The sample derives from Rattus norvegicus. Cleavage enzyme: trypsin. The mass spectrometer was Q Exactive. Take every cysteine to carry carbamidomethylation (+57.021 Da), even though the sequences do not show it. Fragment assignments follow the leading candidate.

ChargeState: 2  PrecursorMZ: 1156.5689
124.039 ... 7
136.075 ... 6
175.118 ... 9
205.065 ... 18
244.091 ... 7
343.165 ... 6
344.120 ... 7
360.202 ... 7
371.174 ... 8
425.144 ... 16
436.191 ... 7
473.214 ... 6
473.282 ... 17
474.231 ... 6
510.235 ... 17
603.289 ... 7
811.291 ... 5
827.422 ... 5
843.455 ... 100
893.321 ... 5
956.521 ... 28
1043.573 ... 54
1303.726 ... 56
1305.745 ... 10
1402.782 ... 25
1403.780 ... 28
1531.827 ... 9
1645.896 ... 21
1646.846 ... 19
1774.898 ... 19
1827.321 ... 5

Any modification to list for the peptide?
Yes. To be listed: oxidation on M2.

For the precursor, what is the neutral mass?
(m/z − 1.00728) × 2 = 2311.123 Da.

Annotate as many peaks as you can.
136.075: Y immonium, 175.118: y1, 205.065: b2, 244.091: EN internal, 360.202: y3, 371.174: LPC internal, 425.144: b4, 473.282: y4, 474.231: b5-CH4SO, 843.455: y7, 893.321: b8-NH3, 956.521: y8, 1043.573: y9, 1303.726: y11, 1402.782: y12, 1403.780: y12 13C, 1531.827: y13, 1645.896: y14, 1774.898: y15

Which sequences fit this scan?
1. GM[Oxidation]YGIENEVFLSLPCILNAR (prob. 0.99)